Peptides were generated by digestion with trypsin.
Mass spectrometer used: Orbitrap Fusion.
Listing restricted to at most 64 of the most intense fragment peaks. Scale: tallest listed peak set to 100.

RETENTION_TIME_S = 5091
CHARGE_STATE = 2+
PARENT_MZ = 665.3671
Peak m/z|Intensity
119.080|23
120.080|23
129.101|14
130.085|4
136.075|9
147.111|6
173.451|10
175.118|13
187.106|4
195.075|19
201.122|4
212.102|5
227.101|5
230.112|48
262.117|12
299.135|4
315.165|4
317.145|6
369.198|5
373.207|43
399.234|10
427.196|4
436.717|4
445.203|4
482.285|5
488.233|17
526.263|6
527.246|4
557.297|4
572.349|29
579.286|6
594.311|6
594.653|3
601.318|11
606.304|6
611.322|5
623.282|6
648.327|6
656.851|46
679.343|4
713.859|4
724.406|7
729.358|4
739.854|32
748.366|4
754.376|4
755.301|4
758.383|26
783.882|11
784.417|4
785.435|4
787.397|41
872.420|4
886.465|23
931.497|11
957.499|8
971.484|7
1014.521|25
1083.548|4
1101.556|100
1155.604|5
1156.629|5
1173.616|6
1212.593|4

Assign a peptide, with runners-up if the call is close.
{"RIEFPDNVIAR": "99%"}

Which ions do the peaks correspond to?
immonium F: 120.080
y1: 175.118
b3: 399.234
b7^2+: 436.717
y5: 572.349
prec-17^2+: 656.851
b6: 758.383
y7: 784.417
b7: 872.420
y8: 931.497
b8: 971.484
b10: 1155.604
y10: 1173.616
Apparently also in the isolation window: TQSGAVWLDPEK (2+), giving y1 147.111, b2 230.112, b3 317.145, y3 373.207, b5 445.203, y4 488.233, y5 601.318, y6 787.397, y7 886.465, y8 957.499, y9 1014.521, y10 1101.556